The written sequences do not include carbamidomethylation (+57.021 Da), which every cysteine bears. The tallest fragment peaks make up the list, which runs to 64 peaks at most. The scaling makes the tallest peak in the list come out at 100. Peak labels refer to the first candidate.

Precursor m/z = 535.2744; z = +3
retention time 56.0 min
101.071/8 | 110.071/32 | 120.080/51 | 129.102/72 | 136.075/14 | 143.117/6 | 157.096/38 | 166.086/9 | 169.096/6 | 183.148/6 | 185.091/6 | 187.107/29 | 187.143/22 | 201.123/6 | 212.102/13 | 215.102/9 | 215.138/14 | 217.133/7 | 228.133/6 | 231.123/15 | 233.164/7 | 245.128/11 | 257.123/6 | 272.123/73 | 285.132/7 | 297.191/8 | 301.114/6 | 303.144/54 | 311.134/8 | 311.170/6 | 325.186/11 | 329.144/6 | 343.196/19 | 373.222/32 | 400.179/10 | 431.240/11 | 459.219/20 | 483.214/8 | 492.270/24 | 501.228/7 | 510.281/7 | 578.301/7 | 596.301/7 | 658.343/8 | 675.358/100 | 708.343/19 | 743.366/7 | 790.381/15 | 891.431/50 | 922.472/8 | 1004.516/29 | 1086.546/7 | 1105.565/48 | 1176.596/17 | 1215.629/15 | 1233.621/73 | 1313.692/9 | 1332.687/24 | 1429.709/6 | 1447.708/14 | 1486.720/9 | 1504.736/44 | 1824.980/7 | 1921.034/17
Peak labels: {"166.086": "y1", "303.144": "y2", "431.240": "y3", "578.301": "y4", "675.358": "y5", "790.381": "y6", "891.431": "y7", "1004.516": "y8", "1105.565": "y9", "1176.596": "y10", "1233.621": "y11", "1332.687": "y12", "1447.708": "y13", "1504.736": "y14", "157.096": "b2", "272.123": "b3", "285.132": "y2-H2O", "1429.709": "y13-H2O", "1486.720": "y14-H2O", "129.102": "a2", "187.107": "int. DV-CO", "187.143": "int. TI-CO", "215.102": "int. DV", "215.138": "int. TI", "217.133": "int. PF-CO", "228.133": "int. VGA", "245.128": "int. PF", "329.144": "int. GDVG", "343.196": "int. GATI", "373.222": "int. PFK", "510.281": "int. PFKH", "110.071": "H immonium", "120.080": "F immonium"}
Candidates, best first:
#1 VGDVGATITDPFKHF [0.99]
Modified residues: none; Share of listed intensity explained: 76%; Backbone bonds with an ion: 14 of 14; Protein: Destrin (Dstn, Q9R0P5); Location: 57-71; Neutral mass: 1602.801 Da; Residues the ladder does not order: none

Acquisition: Taxonomy: Mus musculus. These are peptides measured without any protease digest. The mass spectrometer was Q Exactive.